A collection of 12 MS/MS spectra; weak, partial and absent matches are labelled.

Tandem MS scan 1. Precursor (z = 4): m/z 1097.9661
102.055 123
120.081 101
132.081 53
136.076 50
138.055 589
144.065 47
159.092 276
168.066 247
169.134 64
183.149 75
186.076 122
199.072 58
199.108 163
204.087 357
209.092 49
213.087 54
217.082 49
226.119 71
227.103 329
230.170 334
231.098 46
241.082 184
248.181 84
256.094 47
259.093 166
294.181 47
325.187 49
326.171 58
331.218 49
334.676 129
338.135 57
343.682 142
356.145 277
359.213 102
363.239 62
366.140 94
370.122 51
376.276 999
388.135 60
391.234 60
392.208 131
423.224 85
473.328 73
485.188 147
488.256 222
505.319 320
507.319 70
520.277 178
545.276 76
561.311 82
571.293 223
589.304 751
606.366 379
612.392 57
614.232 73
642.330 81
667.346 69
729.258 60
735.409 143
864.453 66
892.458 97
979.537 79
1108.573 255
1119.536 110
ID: unknown
Precursor neutral mass: 4387.835 Da

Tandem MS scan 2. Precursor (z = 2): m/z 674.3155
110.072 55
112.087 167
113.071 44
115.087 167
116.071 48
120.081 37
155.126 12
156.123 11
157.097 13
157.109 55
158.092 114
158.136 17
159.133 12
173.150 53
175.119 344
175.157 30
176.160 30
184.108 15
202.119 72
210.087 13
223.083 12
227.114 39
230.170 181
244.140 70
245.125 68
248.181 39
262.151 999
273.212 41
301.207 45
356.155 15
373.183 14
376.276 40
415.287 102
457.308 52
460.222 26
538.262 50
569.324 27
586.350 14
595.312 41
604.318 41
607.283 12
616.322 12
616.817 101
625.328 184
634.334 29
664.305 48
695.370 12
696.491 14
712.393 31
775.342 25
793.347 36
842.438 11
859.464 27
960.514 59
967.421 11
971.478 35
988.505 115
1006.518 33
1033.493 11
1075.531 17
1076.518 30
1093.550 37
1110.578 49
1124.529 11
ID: (tmt)-AREGS(ph)FESR (very high)
Share of listed intensity explained: 66%; Backbone bonds with an ion: 6 of 8; Precursor neutral mass: 1346.616 Da
Assignments: 175.119 = y1, 262.151 = y2, 538.262 = y4, 301.207 = b1, 457.308 = b2, 586.350 = b3, 157.109 = y1-H2O, 158.092 = y1-NH3, 244.140 = y2-H2O, 245.125 = y2-NH3, 373.183 = y3-H2O, 607.283 = y5-H3PO4, 664.305 = y6-H3PO4, 569.324 = b3-NH3, 712.393 = b5-H3PO4, 793.347 = b5-NH3, 859.464 = b6-H3PO4, 988.505 = b7-H3PO4, 1075.531 = b8-H3PO4, 273.212 = a1, 625.328 = precursor-H3PO4^2, 112.087 = imm(R-NH3), 120.081 = imm(F), 230.170 = tag ion

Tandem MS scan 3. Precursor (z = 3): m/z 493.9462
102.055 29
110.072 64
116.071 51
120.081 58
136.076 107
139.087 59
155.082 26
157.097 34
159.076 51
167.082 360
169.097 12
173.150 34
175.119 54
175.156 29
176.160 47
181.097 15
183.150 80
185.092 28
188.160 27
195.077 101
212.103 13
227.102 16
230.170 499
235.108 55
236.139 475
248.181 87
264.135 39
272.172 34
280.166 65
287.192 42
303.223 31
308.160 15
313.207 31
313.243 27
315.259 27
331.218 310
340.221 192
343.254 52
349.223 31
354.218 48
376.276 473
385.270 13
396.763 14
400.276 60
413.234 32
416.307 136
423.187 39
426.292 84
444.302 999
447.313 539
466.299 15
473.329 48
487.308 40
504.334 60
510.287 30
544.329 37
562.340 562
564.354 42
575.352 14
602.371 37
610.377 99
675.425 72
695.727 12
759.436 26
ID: (tmt)-TLPS(ph)PIDAK(tmt) (very high)
Share of listed intensity explained: 56%; Backbone bonds with an ion: 6 of 8; Precursor neutral mass: 1478.817 Da
Assignments: 376.276 = y1, 447.313 = y2, 562.340 = y3, 675.425 = y4, 331.218 = b1, 444.302 = b2, 544.329 = y3-H2O, 426.292 = b2-H2O, 610.377 = b4-H3PO4, 303.223 = a1, 416.307 = a2, 230.170 = tag ion

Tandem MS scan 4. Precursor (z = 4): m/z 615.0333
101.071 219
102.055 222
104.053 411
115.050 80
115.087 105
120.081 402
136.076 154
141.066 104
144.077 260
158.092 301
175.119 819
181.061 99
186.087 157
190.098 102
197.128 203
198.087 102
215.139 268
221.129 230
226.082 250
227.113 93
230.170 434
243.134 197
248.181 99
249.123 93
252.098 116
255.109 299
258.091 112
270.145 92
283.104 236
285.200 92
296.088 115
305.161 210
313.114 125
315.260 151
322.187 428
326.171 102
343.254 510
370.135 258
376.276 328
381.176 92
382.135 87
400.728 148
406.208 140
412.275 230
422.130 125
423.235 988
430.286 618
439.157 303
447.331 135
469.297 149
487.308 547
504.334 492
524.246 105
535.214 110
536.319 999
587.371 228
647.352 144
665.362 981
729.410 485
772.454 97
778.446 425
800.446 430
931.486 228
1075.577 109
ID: (tmt)-LSGQNAMGS(ph)QDS(ph)LLEITFR with an M+1 precursor (very high)
Share of listed intensity explained: 70%; Backbone bonds with an ion: 12 of 18; Precursor neutral mass: 2456.104 Da (M+1 peak)
Assignments: 175.119 = y1, 322.187 = y2, 423.235 = y3, 536.319 = y4, 665.362 = y5, 778.446 = y6, 343.254 = b1, 430.286 = b2, 487.308 = b3, 729.410 = b5, 800.446 = b6, 931.486 = b7, 158.092 = y1-NH3, 305.161 = y2-NH3, 406.208 = y3-NH3, 647.352 = y5-H2O, 1075.577 = y9-H3PO4, 412.275 = b2-H2O, 469.297 = b3-H2O, 315.260 = a1, 772.454 = a6, 186.087 = int GQ, 197.128 = int IT-H2O, 215.139 = int IT, 221.129 = int TF-CO, 243.134 = int LE, 249.123 = int TF, 101.071 = imm(Q), 102.055 = imm(E), 104.053 = imm(M), 120.081 = imm(F), 230.170 = tag ion

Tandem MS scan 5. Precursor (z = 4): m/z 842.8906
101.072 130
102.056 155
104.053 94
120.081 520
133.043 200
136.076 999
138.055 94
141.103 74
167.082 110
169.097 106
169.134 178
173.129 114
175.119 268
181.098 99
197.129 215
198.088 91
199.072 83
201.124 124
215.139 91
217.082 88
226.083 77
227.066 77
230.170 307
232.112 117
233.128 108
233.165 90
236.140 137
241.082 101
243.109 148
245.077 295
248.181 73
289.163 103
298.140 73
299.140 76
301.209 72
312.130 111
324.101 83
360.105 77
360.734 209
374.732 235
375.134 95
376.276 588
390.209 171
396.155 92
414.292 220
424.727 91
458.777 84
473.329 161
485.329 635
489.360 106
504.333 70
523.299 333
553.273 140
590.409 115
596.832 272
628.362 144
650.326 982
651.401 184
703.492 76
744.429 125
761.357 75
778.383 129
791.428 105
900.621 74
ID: none found
Precursor neutral mass: 3367.533 Da

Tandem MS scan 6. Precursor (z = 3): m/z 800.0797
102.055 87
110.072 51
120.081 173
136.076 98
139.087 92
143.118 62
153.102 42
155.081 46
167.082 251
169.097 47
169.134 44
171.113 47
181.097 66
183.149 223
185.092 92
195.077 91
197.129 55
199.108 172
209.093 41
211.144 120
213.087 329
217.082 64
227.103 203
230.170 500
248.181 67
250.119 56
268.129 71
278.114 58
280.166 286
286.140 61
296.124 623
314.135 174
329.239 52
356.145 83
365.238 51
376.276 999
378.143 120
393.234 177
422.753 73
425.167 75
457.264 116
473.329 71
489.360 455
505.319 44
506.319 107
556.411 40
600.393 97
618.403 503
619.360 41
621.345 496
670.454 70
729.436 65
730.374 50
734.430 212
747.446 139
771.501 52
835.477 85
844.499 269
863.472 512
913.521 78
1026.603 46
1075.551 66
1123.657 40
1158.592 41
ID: no reliable match
Precursor neutral mass: 2397.217 Da

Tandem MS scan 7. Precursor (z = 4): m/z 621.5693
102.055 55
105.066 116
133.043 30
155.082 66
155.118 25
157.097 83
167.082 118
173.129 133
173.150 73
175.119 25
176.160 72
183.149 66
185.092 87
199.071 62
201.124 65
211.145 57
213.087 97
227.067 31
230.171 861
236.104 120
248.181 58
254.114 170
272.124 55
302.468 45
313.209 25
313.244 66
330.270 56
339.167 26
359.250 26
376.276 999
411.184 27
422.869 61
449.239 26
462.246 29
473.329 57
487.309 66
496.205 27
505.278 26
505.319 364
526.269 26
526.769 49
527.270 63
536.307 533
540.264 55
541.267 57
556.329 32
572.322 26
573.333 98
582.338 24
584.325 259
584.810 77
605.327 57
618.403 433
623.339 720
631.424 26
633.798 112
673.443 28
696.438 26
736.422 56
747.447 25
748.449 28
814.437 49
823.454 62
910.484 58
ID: no reliable match
Precursor neutral mass: 2482.248 Da

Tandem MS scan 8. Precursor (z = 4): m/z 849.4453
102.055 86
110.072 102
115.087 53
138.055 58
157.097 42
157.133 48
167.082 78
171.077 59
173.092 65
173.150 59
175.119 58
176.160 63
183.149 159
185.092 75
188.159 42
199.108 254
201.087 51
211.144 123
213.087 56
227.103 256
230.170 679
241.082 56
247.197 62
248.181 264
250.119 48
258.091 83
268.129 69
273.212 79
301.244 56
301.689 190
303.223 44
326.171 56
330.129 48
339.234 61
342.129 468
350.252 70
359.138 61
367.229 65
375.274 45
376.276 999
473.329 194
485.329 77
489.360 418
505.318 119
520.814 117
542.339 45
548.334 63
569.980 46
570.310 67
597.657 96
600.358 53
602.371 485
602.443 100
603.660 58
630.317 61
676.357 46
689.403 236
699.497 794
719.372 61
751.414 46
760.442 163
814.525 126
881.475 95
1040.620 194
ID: none found
Precursor neutral mass: 3393.752 Da

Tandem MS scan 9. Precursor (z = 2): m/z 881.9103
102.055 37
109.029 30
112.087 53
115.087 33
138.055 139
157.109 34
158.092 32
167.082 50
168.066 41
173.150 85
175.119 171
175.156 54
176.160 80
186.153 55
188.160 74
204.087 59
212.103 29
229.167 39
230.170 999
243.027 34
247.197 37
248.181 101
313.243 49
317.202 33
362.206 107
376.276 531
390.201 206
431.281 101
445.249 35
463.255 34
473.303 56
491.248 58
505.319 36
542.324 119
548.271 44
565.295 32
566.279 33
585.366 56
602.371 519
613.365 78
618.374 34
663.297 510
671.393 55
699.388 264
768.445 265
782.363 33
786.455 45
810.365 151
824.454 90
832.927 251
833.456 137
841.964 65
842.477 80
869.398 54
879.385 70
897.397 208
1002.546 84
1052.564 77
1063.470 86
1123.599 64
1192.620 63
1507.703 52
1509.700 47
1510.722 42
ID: (tmt)-C(cam)TGDFSPS(ph)PEK(tmt) (high)
Share of listed intensity explained: 60%; Backbone bonds with an ion: 9 of 10; Precursor neutral mass: 1761.806 Da
Assignments: 376.276 = y1, 505.319 = y2, 602.371 = y3, 390.201 = b1, 491.248 = b2, 548.271 = b3, 663.297 = b4, 810.365 = b5, 897.397 = b6, 671.393 = y4-H3PO4, 768.445 = y5-H3PO4, 1002.546 = y7-H3PO4, 879.385 = b6-H2O, 1063.470 = b8-H3PO4, 362.206 = a1, 463.255 = a2, 782.363 = a5, 869.398 = a6, 832.927 = precursor-H3PO4^2, 102.055 = imm(E), 230.170 = tag ion

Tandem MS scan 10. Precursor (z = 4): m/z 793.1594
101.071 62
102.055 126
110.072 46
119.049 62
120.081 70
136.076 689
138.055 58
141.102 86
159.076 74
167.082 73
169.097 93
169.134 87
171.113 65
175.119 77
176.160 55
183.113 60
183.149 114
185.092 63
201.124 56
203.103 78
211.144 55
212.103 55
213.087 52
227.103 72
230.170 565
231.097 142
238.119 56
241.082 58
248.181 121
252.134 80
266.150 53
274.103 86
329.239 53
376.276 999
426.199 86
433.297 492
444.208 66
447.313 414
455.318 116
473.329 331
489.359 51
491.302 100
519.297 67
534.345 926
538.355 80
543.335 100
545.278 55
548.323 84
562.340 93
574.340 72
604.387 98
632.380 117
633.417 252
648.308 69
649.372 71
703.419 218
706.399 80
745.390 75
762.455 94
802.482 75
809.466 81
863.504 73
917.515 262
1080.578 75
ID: no reliable match
Precursor neutral mass: 3168.608 Da

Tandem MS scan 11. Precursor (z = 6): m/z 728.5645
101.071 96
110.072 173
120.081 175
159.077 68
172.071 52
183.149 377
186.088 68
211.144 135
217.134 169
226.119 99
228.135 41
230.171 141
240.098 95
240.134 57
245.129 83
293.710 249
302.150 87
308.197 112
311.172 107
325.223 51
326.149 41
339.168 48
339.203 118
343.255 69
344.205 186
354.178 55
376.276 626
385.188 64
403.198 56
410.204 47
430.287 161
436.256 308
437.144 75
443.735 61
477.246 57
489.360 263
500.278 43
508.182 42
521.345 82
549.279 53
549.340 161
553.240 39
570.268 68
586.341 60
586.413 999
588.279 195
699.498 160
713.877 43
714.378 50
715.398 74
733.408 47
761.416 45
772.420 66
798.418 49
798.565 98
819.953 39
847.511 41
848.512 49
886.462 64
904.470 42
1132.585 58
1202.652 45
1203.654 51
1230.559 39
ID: no reliable match
Precursor neutral mass: 4365.343 Da

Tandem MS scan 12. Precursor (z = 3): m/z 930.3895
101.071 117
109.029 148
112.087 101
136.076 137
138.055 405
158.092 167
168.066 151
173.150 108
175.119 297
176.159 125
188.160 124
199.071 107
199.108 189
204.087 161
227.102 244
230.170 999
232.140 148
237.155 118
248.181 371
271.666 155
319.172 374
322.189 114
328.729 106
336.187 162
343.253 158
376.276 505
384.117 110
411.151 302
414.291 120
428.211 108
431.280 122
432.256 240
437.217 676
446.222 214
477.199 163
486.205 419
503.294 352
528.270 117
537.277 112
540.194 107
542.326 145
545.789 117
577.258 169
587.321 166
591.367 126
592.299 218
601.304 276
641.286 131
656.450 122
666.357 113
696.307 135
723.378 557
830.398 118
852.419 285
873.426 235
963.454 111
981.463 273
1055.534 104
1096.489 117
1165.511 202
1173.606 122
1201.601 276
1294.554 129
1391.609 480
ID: none found
Precursor neutral mass: 2788.147 Da

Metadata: The sample material stems from Homo sapiens. The measurements were made on Q Exactive.